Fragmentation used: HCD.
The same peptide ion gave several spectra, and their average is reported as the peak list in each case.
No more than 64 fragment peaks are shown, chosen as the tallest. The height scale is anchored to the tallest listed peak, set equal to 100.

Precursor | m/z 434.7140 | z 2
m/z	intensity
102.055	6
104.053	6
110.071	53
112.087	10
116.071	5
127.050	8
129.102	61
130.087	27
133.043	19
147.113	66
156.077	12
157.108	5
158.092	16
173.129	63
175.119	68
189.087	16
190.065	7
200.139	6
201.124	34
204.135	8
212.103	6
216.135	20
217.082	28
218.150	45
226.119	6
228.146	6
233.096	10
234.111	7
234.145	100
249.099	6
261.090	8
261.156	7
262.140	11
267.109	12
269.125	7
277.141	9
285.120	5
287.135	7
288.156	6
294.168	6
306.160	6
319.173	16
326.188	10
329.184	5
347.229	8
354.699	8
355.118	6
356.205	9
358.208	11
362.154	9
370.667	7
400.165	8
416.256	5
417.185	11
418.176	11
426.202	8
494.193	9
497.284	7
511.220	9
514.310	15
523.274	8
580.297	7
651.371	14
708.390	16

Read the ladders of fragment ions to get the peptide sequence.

The precursor has m/z 434.7140 and charge 2+, which gives a neutral mass of 867.413 Da.

y ions: C-terminus first, starting mass water plus a proton (19.018):
y1 147.113: +128.095 = K
y2 261.156: +114.043 = N
y3 358.208: +97.052 = P
y4 514.310: +156.102 = R
y5 651.371: +137.061 = H
y6 708.390: +57.019 = G
MH+ exceeds the last y ion by 160.03, corresponding to a gap that may be C + G (this step gives no order)

Starting from a proton (1.007), the b series reads from the N-terminus:
b(n) 355.118: +354.111 = a gap (residues unknown)
b(n) 511.220: +156.102 = R
Final b -> MH+ less water: 339.19 = a gap (residues unknown)

Together the steps give <gap 160.03>GHRPNK, with each open stretch written as its mass.

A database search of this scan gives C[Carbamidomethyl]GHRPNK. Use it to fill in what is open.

Gap 160.03 -> C[Carbamidomethyl] (160.031)
The peptide's calculated mass is 867.413 Da.

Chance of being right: 0.99
Peak assignments: y1 +K = 147.113; y2 +N = 261.156; y3 +P = 358.208; y4 +R = 514.310; y5 +H = 651.371; y5^2 = 326.188; y6 +G = 708.390; y6^2 = 354.699; b3 +C[Carbamidomethyl]GH = 355.118; b4 +R = 511.220; y1-H2O = 129.102; y1-NH3 = 130.087; y4-NH3 = 497.284; b4-NH3 = 494.193; a1 = 133.043; a2 = 190.065; p-NH3^2 = 426.202; immonium H = 110.071; immonium R-NH3 = 112.087